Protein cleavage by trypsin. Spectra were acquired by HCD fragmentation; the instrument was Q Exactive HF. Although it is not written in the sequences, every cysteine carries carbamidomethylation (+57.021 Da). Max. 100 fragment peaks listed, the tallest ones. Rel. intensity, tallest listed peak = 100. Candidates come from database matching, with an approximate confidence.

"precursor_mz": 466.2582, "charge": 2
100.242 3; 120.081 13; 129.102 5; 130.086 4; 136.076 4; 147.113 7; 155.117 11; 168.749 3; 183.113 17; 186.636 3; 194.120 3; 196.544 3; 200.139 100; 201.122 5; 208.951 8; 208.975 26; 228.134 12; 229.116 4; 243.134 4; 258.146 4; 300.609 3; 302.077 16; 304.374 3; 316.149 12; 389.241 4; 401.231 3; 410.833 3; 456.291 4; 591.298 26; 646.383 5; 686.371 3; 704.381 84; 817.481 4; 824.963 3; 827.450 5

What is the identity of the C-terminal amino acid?
Lysine, symbol K.

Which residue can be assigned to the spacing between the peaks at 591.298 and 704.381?
Difference 113.083, in line with leucine or isoleucine (L/I) (residue mass 113.084).

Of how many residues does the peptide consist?
It has 8 residues.

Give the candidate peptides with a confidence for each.
NILSDLEK
Posterior probability: 99%

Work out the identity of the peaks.
147.11 = y1 +K | 389.24 = y3 +LE | 591.30 = y5 +SD | 704.38 = y6 +L | 228.13 = b2 +NI | 129.10 = y1-H2O | 130.09 = y1-NH3 | 258.15 = y2-H2O | 686.37 = y6-H2O | 200.14 = a2 | 183.11 = int LS-H2O | 201.12 = int LS | 229.12 = int DL | 243.13 = int LE | 316.15 = int LSD

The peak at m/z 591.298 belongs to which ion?
Assignment for m/z 591.298: y5, i.e. the last 5 residues (SDLEK), charge 1+.